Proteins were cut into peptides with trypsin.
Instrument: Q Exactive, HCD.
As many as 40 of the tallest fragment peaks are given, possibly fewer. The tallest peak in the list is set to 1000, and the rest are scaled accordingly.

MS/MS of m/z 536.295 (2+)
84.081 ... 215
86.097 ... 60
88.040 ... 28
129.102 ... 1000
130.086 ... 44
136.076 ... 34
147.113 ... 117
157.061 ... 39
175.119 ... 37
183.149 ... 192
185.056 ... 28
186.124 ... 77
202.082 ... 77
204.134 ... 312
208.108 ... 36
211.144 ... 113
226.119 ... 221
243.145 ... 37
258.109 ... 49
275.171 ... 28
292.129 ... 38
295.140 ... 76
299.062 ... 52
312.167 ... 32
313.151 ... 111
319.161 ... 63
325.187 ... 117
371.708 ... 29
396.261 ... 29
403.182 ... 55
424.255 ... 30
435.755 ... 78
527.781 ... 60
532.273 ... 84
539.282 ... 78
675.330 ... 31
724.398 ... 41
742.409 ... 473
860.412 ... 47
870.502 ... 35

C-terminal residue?
Lysine [K].

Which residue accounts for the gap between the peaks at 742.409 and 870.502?
A gap of 128.093 fits lysine (K), residue mass 128.095.

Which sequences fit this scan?
SNKPINVDGK
Confidence: 99%

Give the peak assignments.
147.113	y1
204.134	y2
319.161	y3
532.273	y5
742.409	y7
371.708	y7++
870.502	y8
435.755	y8++
202.082	b2
129.102	y1-H2O
130.086	y1-NH3
186.124	y2-H2O
724.398	y7-H2O
185.056	b2-NH3
312.167	b3-H2O
313.151	b3-NH3
527.781	parent-NH3++
325.187	internal-PIN
424.255	internal-PINV
539.282	internal-PINVD
84.081	K-NH3 immonium
86.097	L/I immonium
88.040	D immonium

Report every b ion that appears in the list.
b2.

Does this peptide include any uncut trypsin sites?
Missed cleavages: none.

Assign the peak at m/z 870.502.
The annotation at m/z 870.502 is y8, which stands for the last 8 residues (KPINVDGK), charge 1+.